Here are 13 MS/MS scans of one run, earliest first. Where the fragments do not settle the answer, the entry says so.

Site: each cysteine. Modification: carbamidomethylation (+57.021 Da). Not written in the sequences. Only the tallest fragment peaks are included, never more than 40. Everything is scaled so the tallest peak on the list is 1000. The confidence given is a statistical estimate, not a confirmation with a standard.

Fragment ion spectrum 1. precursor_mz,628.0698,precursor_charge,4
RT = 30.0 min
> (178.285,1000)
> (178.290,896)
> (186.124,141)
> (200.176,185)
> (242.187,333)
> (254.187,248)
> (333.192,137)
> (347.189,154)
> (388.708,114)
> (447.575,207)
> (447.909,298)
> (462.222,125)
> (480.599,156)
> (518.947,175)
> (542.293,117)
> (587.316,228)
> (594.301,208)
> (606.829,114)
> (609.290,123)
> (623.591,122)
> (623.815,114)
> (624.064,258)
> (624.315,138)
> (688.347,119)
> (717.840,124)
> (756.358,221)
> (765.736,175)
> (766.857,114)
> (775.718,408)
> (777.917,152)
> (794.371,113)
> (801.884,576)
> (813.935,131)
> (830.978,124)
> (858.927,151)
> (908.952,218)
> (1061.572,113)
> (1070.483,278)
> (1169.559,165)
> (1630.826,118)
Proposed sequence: GKE[Methyl]QHVTIPAHQVNAEFFEEGK
Posterior probability: 80%
Close rivals: another sequence or form (20%)
Measured neutral mass: 2508.250 Da
Fragment matches: b2 = 186.124, b6++ = 347.189, b7-H2O++ = 388.708, b12+++ = 447.575, b12+++ M+1 = 447.909, y4 = 462.222, b13+++ = 480.599, b15+++ = 542.293, b5 = 594.301, b11++ = 606.829, y5 = 609.290, precursor-NH3++++ = 623.815, precursor-NH3++++ M+1 = 624.064, precursor-NH3++++ M+2 = 624.315, y12++ = 717.840, y6 = 756.358, y14++ = 801.884, y16++ = 908.952, y9 = 1070.483, y10 = 1169.559

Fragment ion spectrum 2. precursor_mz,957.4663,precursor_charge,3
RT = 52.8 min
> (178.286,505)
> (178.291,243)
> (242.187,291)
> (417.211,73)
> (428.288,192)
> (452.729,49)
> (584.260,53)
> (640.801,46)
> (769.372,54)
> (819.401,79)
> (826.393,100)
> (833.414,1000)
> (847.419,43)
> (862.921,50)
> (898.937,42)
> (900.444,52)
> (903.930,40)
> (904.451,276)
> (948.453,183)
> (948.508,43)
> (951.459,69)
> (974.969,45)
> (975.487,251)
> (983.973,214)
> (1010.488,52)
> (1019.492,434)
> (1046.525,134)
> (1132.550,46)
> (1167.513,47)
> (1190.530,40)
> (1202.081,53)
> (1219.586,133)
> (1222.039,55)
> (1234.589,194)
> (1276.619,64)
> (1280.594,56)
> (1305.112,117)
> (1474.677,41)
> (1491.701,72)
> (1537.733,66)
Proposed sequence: GNPTVEAEVHLEGGFVGMAAAPSGASTGSR[Methyl]
Posterior probability: 35%
Close rivals: another sequence or form (65%)
Measured neutral mass: 2869.377 Da
Fragment matches: y9++ = 417.211, y10++ = 452.729, b15++ = 769.372, y9 = 833.414, b17++ = 847.419, y28+++ = 900.444, b18-H2O++ = 903.930, y10 = 904.451, b19++ = 948.453, precursor-H2O+++ = 951.459, b20-H2O++ = 974.969, y11 = 975.487, b20++ = 983.973, b21-H2O++ = 1010.488, b21++ = 1019.492, y12 = 1046.525, y14 = 1234.589, b12 = 1276.619, b15 = 1537.733

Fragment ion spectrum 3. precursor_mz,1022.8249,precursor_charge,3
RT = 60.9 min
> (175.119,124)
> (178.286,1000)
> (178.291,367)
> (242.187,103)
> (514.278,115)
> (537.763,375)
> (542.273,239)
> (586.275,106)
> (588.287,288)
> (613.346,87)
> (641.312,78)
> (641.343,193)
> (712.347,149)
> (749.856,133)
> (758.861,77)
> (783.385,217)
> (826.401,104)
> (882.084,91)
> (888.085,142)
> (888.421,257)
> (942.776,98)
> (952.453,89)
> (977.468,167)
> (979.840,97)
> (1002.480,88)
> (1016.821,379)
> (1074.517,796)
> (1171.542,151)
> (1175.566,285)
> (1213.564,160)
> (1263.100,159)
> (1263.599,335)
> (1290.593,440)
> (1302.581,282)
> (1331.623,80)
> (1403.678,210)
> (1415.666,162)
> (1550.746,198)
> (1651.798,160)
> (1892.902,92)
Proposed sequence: IGAYHVETENGMITFLDTPGHAAFTSMR
Posterior probability: 99%
Molecular formula: C135H204N36O42S2
Precursor error: +5.0 ppm
From protein: Translation initiation factor IF-2 (infB, P0A706)
Measured neutral mass: 3065.453 Da
Fragment matches: y1 = 175.119, a5 = 514.278, y10++ = 537.763, b5 = 542.273, b11++ = 586.275, y11++ = 588.287, a6 = 613.346, y5 = 641.312, b6 = 641.343, y6 = 712.347, b14-H2O++ = 749.856, b14++ = 758.861, y7 = 783.385, y15++ = 826.401, y9 = 977.468, precursor-H2O+++ = 1016.821, y10 = 1074.517, b11 = 1171.542, y11 = 1175.566, y23++ = 1263.100, y23++ M+1 = 1263.599, y12 = 1290.593, b12 = 1302.581, y24++ = 1331.623, y13 = 1403.678, b13 = 1415.666, y14 = 1550.746, y15 = 1651.798

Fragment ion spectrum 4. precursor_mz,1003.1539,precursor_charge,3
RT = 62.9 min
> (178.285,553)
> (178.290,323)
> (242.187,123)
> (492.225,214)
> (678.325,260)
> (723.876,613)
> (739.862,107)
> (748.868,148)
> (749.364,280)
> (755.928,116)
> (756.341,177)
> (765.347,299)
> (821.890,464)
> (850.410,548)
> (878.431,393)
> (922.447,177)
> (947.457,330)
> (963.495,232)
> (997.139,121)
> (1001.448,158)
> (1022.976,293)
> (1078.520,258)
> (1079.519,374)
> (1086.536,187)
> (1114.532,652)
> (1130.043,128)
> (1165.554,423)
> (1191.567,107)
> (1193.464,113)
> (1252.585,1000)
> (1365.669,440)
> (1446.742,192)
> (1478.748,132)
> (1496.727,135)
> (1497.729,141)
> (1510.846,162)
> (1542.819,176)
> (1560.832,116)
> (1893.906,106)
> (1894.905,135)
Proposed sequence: TPGSRN[Deamidated]LCNIPCSALLSSDITASVNCAK
Posterior probability: 50%
Close rivals: TPGSRNLCN[Deamidated]IPCSALLSSDITASVNCAK (35%); another sequence or form (15%)
From protein: Lysozyme C (LYZ, P00698)
Measured neutral mass: 3006.440 Da
Fragment matches, assuming the first: y4 = 492.225, y6 = 678.325, y7 = 749.364, b14-H2O++ = 756.341, b14++ = 765.347, b15++ = 821.890, y8 = 850.410, b16++ = 878.431, y18++ = 947.457, y9 = 963.495, precursor-H2O+++ = 997.139, b9 = 1001.448, b19++ = 1022.976, y10 = 1078.520, b20++ = 1079.519, a10 = 1086.536, b10 = 1114.532, b21++ = 1130.043, y11 = 1165.554, y12 = 1252.585, y13 = 1365.669, y14 = 1478.748, y18 = 1893.906, y18 M+1 = 1894.905

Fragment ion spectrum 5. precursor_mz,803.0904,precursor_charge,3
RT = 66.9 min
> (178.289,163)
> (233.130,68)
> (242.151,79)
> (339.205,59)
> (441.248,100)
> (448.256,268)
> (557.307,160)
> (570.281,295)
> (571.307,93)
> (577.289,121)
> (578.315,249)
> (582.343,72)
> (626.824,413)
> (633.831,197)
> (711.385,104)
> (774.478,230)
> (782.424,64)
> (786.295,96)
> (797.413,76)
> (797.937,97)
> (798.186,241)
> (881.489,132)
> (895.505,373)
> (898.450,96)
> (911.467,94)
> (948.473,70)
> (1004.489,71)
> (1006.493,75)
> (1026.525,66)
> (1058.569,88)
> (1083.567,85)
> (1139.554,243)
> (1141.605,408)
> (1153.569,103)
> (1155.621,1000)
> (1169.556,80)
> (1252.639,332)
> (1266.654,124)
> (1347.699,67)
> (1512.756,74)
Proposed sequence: HFLALEAENNLPYPQLPAE[Methyl]AR
Posterior probability: 35%
Close rivals: another sequence or form (65%)
Measured neutral mass: 2406.249 Da
Fragment matches: internal QL = 242.151, internal PQL = 339.205, y8++ = 448.256, y5 = 557.307, b10++ = 570.281, y10++ = 578.315, b5 = 582.343, b11++ = 626.824, b6 = 711.385, b7 = 782.424, precursor-NH3+++ = 797.413, y8 = 895.505, b8 = 911.467, y9 = 1058.569, b10 = 1139.554, y10 = 1155.621, b11 = 1252.639, b13 = 1512.756

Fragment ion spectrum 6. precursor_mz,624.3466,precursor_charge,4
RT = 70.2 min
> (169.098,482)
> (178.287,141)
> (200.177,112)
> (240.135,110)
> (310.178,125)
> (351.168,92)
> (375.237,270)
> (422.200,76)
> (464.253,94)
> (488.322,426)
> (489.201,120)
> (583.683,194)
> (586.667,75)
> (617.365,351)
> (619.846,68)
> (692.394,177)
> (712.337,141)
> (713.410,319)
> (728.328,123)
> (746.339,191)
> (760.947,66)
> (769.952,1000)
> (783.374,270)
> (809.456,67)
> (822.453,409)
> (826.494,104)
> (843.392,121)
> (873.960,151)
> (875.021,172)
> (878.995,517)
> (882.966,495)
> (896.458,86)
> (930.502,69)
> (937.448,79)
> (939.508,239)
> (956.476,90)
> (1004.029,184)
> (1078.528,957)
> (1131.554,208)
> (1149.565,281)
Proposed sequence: EKPEFDPILLRPVDDLELTVR
Posterior probability: 90%
Molecular formula: C113H184N28O35
Precursor error: +3.8 ppm
From protein: DNA-directed RNA polymerase subunit alpha (rpoA, P0A7Z6)
Measured neutral mass: 2493.357 Da
Fragment matches: b3-H2O++ = 169.098, b2-H2O = 240.135, y3 = 375.237, b7++ = 422.200, y4 = 488.322, internal PEFD = 489.201, y15+++ = 583.683, y5 = 617.365, precursor-H2O++++ = 619.846, y12++ = 713.410, b6-H2O = 728.328, b6 = 746.339, y13-H2O++ = 760.947, y13++ = 769.952, y14++ = 826.494, b7 = 843.392, b15-H2O++ = 873.960, y15++ = 875.021, b15++ = 882.966, b16-H2O++ = 930.502, b16++ = 939.508, b8 = 956.476, b17++ = 1004.029

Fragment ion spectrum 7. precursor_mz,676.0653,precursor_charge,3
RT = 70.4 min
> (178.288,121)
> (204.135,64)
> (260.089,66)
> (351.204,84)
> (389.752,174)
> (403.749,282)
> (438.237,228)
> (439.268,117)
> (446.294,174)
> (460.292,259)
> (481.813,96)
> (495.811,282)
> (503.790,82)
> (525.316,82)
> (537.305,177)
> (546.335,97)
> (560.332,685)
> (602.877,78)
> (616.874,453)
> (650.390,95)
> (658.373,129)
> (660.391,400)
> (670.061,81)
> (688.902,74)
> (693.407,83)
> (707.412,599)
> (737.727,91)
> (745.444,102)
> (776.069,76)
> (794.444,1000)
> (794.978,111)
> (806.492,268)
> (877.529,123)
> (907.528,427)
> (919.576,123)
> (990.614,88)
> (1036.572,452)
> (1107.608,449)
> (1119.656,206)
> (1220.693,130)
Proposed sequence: RPKE[Methyl]PAILAEISGIVSFGK
Posterior probability: 55%
Close rivals: R[Methyl]PKEPAILAEISGIVSFGK (30%); RPK[Methyl]EPAILAEISGIVSFGK (5%)
From protein: DNA-directed RNA polymerase subunit beta' (rpoC, P0A8T8)
Measured neutral mass: 2025.174 Da
Fragment matches, assuming the first: y2 = 204.135, y3 = 351.204, b7++ = 403.749, y4 = 438.237, b8++ = 460.292, b9++ = 495.811, b4 = 525.316, y5 = 537.305, b10++ = 560.332, b11++ = 616.874, y6 = 650.390, b12++ = 660.391, precursor-H2O+++ = 670.061, b13++ = 688.902, b6 = 693.407, y7 = 707.412, b14++ = 745.444, y8 = 794.444, b15++ = 794.978, b7 = 806.492, y9 = 907.528, b8 = 919.576, b9 = 990.614, y10 = 1036.572, y11 = 1107.608, b10 = 1119.656, y12 = 1220.693

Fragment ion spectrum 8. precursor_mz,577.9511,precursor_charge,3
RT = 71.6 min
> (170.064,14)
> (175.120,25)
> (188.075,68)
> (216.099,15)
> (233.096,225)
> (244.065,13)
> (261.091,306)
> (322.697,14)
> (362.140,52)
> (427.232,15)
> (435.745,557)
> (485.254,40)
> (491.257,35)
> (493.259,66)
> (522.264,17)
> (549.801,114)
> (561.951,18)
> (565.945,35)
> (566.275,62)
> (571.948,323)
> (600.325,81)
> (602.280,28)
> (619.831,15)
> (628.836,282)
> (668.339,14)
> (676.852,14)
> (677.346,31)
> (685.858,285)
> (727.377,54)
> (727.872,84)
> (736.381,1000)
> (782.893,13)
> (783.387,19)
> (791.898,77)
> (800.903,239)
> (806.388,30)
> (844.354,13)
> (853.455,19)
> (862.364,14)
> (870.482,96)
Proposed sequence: METNGTIDPEEAIRR
Posterior probability: 99%
Molecular formula: C70H118N22O27S
Precursor error: +3.3 ppm
From protein: DNA-directed RNA polymerase subunit alpha (rpoA, P0A7Z6)
Measured neutral mass: 1730.831 Da
Fragment matches: y1 = 175.120, internal TN = 216.099, a2 = 233.096, b2 = 261.091, y5++ = 322.697, b3 = 362.140, y7-NH3++ = 427.232, y7++ = 435.745, y13+++ = 491.257, y8++ = 493.259, y9++ = 549.801, precursor-H2O+++ = 571.948, y10++ = 600.325, y11-H2O++ = 619.831, y11++ = 628.836, y12-H2O++ = 676.852, y12-NH3++ = 677.346, y12++ = 685.858, y13-H2O++ = 727.377, y13-NH3++ = 727.872, y13++ = 736.381, y14-H2O++ = 791.898, y14++ = 800.903, b8-H2O = 844.354, y7-NH3 = 853.455, b8 = 862.364, y7 = 870.482

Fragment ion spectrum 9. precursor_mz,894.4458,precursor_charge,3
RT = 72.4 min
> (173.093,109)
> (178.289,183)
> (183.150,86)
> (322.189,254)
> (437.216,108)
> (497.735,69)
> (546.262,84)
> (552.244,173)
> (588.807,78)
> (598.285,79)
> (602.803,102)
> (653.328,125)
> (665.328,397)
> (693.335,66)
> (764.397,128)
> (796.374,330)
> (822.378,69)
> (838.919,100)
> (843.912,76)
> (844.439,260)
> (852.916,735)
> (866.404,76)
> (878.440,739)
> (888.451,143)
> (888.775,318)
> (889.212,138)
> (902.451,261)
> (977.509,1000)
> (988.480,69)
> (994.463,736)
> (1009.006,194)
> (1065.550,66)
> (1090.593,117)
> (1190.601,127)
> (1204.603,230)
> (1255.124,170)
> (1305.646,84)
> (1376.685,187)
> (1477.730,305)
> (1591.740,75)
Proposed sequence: TAEGGAE[Methyl]HVQPITGDNIVNVLDDFR
Posterior probability: 75%
Close rivals: TAE[Methyl]GGAEHVQPITGDNIVNVLDDFR (5%); another sequence or form (20%)
Measured neutral mass: 2680.316 Da
Fragment matches, assuming the first: b2 = 173.093, y2 = 322.189, y3 = 437.216, b10++ = 497.735, b11++ = 546.262, y4 = 552.244, internal PITGDN = 598.285, b12++ = 602.803, b13++ = 653.328, y5 = 665.328, y6 = 764.397, b16++ = 796.374, b17-H2O++ = 843.912, y15++ = 844.439, b17++ = 852.916, b9 = 866.404, y7 = 878.440, precursor-H2O+++ = 888.451, precursor-NH3+++ = 888.775, b18++ = 902.451, y8 = 977.509, b10 = 994.463, b20++ = 1009.006, b21++ = 1065.550, y9 = 1090.593, y22++ = 1190.601, b12 = 1204.603, y23++ = 1255.124, b13 = 1305.646, y12 = 1376.685, y13 = 1477.730, b16 = 1591.740

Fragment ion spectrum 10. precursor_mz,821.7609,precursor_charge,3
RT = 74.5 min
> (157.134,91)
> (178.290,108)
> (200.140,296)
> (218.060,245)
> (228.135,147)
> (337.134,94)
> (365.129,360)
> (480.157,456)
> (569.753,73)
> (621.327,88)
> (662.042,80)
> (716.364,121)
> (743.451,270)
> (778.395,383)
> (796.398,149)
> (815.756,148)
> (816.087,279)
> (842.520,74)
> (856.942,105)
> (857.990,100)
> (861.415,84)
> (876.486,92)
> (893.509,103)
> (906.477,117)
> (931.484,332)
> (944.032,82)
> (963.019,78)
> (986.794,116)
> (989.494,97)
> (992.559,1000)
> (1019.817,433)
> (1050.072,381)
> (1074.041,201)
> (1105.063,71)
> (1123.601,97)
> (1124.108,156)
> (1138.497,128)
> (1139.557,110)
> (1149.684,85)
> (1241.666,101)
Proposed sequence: CGFDPTADSLHLGHLVPLLCLK
Posterior probability: 90%
Molecular formula: C110H175N29O31S2
Precursor error: +6.4 ppm
From protein: Tyrosine--tRNA ligase (tyrS, P0AGK0)
Measured neutral mass: 2462.261 Da
Fragment matches: b2 = 218.060, a3 = 337.134, b3 = 365.129, b4 = 480.157, y6 = 743.451, precursor-H2O+++ = 815.756, precursor-NH3+++ = 816.087, y7 = 842.520, y15++ = 857.990, y16++ = 893.509, y17++ = 944.032, y18++ = 992.559, y19++ = 1050.072, y20++ = 1123.601, y20++ M+1 = 1124.108, y10 = 1149.684

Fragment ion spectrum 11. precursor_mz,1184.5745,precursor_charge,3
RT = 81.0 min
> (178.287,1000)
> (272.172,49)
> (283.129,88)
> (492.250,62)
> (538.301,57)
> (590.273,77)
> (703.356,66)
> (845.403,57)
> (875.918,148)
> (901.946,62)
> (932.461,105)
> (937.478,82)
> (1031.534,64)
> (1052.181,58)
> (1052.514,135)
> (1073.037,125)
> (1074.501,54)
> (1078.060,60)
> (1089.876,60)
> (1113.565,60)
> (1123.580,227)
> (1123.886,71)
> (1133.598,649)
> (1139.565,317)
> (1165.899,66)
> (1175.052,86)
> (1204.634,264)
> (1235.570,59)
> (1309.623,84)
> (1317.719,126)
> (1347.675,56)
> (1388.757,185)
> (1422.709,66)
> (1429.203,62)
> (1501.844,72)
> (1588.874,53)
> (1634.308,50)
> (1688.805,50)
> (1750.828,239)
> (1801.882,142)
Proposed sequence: VNLIGE[Methyl]HTDYNDGFVLPCAIDYQTVISCAPR
Posterior probability: 20%
Close rivals: VNLIGEHTD[Methyl]YNDGFVLPCAIDYQTVISCAPR (10%); VNLIGEHTDYND[Methyl]GFVLPCAIDYQTVISCAPR (10%); another sequence or form (60%)
Measured neutral mass: 3550.702 Da
Fragment matches, assuming the first: y2 = 272.172, internal YQTV = 492.250, y5 = 590.273, y6 = 703.356, y15++ = 875.918, y16++ = 932.461, y9 = 1031.534, y11 = 1309.623, y12 = 1422.709, b15 = 1688.805, y15 = 1750.828, b16 = 1801.882

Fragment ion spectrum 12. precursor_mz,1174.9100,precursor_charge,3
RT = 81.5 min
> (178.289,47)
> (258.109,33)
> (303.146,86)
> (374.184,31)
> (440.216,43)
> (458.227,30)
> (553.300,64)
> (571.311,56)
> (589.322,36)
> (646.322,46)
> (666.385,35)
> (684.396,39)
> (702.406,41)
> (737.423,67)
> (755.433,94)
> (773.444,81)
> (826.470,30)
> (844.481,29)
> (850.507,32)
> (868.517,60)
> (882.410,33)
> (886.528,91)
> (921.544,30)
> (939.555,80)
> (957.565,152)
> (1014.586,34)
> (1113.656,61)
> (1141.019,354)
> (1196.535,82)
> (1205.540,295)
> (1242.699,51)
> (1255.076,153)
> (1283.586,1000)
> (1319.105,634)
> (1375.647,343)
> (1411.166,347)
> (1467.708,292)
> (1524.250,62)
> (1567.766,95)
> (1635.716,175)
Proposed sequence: TSSLSILAIAGVEPYQEKPGEEYMNEAQLAHF
Posterior probability: 90%
Molecular formula: C157H240N38O52S
Precursor error: +1.6 ppm
From protein: RNA polymerase-binding transcription factor DksA (dksA, P0ABS3)
Measured neutral mass: 3521.708 Da
Fragment matches: b3-H2O = 258.109, y2 = 303.146, y3 = 374.184, b5-H2O = 458.227, b6-H2O = 571.311, b6 = 589.322, internal PYQEK = 646.322, b7-H2O = 684.396, b7 = 702.406, b8-H2O = 755.433, b8 = 773.444, b9-H2O = 868.517, y15++ = 882.410, b9 = 886.528, b10-H2O = 939.555, b10 = 957.565, b11 = 1014.586, b12 = 1113.656, y19++ = 1141.019, y20-H2O++ = 1196.535, y20++ = 1205.540, b13 = 1242.699, y21++ = 1255.076, y22++ = 1283.586, y23++ = 1319.105, y24++ = 1375.647, y25++ = 1411.166, y26++ = 1467.708, y27++ = 1524.250, y28++ = 1567.766, y14 = 1635.716

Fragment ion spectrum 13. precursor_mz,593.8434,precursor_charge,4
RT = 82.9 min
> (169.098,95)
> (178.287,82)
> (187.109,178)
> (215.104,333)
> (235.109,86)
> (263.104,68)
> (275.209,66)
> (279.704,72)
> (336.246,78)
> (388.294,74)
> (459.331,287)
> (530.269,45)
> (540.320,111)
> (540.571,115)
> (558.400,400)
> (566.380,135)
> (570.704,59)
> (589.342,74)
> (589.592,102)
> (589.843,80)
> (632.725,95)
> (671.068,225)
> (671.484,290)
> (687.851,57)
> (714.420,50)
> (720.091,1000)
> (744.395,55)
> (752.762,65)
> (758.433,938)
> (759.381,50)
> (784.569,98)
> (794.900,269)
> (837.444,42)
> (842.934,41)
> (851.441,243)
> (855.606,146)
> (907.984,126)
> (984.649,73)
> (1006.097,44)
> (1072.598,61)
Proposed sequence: no reliable match
Measured neutral mass: 2371.344 Da

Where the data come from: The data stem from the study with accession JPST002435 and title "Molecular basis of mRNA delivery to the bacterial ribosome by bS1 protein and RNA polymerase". The sample comes from Escherichia coli. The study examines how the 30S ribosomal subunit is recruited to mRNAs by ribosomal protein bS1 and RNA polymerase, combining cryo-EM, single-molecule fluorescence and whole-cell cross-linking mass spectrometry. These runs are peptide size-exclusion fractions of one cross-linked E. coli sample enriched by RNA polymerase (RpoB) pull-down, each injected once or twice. Conditions of this sample: fraction: peptide SEC fraction 7. Enzyme used for proteolysis: trypsin. Mass spectrometer Orbitrap Fusion Lumos, fragmentation HCD.